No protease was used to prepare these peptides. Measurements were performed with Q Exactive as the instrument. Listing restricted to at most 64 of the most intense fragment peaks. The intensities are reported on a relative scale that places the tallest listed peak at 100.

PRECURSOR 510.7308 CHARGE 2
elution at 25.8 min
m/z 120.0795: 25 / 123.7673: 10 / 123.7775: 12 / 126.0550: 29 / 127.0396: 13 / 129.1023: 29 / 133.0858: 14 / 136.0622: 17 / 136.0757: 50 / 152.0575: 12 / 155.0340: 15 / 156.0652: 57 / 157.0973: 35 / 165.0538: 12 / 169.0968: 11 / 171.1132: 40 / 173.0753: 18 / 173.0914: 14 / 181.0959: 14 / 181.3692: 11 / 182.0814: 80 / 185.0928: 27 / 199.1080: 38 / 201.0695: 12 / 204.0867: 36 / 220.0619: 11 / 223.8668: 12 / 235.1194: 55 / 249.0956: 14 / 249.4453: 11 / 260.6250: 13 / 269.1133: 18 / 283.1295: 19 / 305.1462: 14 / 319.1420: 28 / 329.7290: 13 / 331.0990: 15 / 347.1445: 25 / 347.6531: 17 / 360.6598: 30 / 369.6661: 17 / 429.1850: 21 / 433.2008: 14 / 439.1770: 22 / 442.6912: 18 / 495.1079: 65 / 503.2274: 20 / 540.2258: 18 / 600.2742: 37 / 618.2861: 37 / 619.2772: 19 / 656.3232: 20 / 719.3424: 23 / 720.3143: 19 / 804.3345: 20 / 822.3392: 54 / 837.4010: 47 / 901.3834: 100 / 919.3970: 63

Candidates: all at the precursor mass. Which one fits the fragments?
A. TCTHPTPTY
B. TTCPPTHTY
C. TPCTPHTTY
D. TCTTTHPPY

Option C.

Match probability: 99%
Peak labels:
182.0814 → y1
283.1295 → y2
618.2861 → y5
719.3424 → y6
822.3392 → y7
919.3970 → y8
199.1080 → b2
319.1420 → b6++
369.6661 → b7++
503.2274 → y4-H2O
600.2742 → y5-H2O
804.3345 → y7-H2O
901.3834 → y8-H2O
181.0959 → b2-H2O
720.3143 → b7-H2O
360.6598 → b7-H2O++
171.1132 → a2
173.0753 → PC-CO internal
201.0695 → PC internal
235.1194 → PH internal
439.1770 → CTPH internal
136.0757 → imm. Y